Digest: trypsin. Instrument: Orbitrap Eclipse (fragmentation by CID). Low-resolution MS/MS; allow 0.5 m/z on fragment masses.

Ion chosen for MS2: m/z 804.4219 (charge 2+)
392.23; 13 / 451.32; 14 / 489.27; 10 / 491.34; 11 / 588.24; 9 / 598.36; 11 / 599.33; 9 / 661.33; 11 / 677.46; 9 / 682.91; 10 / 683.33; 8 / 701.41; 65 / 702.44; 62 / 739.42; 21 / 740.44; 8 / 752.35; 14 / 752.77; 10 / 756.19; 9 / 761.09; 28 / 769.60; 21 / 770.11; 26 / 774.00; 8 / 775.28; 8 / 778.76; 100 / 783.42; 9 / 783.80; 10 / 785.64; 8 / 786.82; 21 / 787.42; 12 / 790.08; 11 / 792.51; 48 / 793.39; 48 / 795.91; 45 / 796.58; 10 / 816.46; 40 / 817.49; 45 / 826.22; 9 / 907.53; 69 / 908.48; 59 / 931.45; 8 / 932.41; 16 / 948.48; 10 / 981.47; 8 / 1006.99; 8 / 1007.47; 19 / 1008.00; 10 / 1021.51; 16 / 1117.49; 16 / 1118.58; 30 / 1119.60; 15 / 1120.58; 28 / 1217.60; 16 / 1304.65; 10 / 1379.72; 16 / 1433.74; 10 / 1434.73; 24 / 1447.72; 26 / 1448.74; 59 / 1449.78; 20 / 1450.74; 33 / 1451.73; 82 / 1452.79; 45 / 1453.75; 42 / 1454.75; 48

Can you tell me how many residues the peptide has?
11 residues long.

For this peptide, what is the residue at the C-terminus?
Arginine (R)

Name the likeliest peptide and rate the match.
* [+304.2071]-SVWDDLVGQER	99%

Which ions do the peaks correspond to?
y4	489.27
y5 +V	588.24
y6 +L	701.41
y7 +D	816.46
y8 +D	931.45
y9 +W	1117.49
b1 +[+304.2071]-S	392.23
b2 +V	491.34
b3 +W	677.46
b4 +D	792.51
b5 +D	907.53
b9	1304.65
b10 +E	1433.74
y6-H2O	683.33

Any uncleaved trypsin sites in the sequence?
None present.

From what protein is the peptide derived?
DNA polymerase III delta prime subunit (KY5_4368, A0A291QCZ8), residues 2 to 12.